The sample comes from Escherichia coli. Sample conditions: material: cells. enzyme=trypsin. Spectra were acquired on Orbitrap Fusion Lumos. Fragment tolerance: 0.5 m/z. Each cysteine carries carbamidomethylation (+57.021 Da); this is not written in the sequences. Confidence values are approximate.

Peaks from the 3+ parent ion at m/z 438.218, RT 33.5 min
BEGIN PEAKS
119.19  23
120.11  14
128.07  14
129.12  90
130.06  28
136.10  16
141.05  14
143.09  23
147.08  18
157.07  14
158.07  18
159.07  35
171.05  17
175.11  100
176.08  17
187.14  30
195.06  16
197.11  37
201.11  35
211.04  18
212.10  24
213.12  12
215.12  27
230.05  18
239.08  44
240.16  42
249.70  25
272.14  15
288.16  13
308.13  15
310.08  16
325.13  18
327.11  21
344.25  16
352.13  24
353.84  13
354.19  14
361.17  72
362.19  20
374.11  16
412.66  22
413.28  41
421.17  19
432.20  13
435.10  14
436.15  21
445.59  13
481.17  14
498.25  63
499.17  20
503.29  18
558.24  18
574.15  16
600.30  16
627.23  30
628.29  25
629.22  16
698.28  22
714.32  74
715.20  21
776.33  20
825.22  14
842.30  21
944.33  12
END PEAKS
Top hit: QQITQSEHWR, probability 99%
Modified residues: none | Chemical formula: C56H85N19O18 | Theoretical neutral mass: 1311.6320 Da | Share of listed intensity explained: 43% | Taxon: Escherichia coli | Order not fixed by the main ion series: I3-T4
Peak identities: 129.12 -> b2++ | 157.07 -> y1-H2O+ | 158.07 -> y1-NH3+ | 159.07 -> imm(W) | 175.11 -> y1+ | 239.08 -> y5+++ or b2-H2O+ | 249.70 -> y3++ | 352.13 -> b3-H2O+ | 361.17 -> y2+ | 362.19 -> y2+ M+1 | 432.20 -> prec-H2O+++ | 481.17 -> y3-NH3+ | 498.25 -> y3+ | 499.17 -> y3+ M+1 | 627.23 -> y4+ | 714.32 -> y5+ | 715.20 -> y5+ M+1 | 842.30 -> y6+